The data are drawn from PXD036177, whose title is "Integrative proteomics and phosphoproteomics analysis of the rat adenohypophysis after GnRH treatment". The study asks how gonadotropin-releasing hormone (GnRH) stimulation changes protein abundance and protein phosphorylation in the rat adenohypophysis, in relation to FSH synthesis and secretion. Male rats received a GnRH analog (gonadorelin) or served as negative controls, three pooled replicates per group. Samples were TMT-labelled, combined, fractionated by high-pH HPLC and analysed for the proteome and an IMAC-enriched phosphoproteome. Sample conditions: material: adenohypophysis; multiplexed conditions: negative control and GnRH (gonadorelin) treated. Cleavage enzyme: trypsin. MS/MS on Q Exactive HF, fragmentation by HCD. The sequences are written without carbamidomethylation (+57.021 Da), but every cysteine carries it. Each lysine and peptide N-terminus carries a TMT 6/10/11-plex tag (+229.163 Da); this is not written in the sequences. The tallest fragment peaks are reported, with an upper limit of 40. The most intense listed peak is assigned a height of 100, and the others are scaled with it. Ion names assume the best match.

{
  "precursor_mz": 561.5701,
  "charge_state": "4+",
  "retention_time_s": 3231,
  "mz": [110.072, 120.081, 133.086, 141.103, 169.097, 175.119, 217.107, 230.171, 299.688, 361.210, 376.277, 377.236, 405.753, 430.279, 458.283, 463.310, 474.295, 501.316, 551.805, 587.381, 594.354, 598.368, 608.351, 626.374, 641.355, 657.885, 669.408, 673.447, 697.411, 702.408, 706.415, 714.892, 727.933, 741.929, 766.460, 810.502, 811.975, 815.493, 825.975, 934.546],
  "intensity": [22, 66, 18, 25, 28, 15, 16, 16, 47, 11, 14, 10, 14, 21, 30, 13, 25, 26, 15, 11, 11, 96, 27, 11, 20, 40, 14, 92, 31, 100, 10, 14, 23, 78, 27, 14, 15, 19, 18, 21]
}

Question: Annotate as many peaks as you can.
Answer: y1 376.277, y2 463.310, y4 673.447, y5 810.502, y5++ 405.753, y9++ 641.355, y10++ 714.892, b1 361.210, b2 474.295, b3 587.381, b4 702.408, b5 815.493, imm. H 110.072, imm. F 120.081, whole tag 230.171

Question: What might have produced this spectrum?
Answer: MLLDIFDENLHPLSK, probability 0.99

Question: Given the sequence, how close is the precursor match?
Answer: Theoretical m/z 561.5682; mass error +3.4 ppm.